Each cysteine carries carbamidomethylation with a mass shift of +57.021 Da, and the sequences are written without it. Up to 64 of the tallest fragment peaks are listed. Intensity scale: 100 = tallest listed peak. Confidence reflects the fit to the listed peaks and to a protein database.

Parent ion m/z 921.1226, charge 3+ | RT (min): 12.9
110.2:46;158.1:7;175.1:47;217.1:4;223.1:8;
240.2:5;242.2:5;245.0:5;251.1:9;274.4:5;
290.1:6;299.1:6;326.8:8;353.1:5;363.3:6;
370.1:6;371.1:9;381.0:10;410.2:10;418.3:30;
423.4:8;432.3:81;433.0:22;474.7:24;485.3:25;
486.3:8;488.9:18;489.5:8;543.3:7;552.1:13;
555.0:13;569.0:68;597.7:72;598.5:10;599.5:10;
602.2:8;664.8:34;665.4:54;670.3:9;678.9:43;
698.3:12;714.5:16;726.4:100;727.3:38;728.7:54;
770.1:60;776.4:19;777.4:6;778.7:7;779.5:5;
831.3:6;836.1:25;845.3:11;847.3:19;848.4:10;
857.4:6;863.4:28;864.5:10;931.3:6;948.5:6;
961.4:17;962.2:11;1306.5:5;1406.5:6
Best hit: NRVDLQHLCGYVTMLNASSQLADR
Match confidence: 0.99
Mods: only the fixed ones; Formula: C115H189N37O38S2; Precursor error: +0.9 ppm; Bonds covered: 16 of 23; Precursor neutral mass: 2760.346 Da; Order not fixed by the main ion series: N1-R2, L5-Q6, T13-L15, Q20-A22
What each peak is: 110.2 H immonium, 158.1 y1-NH3, 175.1 y1, 290.1 y2, 353.1 b3-NH3, 370.1 b3, 423.4 b7-H2O 2+, 432.3 b7 2+, 485.3 b4, 486.3 b4 isotope, 488.9 b8 2+, 569.0 b9 2+, 597.7 b10 2+, 602.2 y5, 678.9 b11 2+, 698.3 a6, 726.4 b6, 727.3 b6 isotope, 728.7 b12 2+, 770.1 b13-H2O 2+, 776.4 y7, 777.4 y7 isotope, 831.3 y22 3+, 847.3 y8, 848.4 y8 isotope, 863.4 b7, 864.5 b7 isotope, 948.5 a8, 961.4 y9, 962.2 y9 isotope, 1306.5 y12

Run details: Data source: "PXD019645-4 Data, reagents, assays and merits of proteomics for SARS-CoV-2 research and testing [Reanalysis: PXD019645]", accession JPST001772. The digestion used trypsin. The mass spectrometer used for acquisition was Orbitrap Fusion Lumos. Fragments were measured at unit resolution, so match them within 0.5 m/z.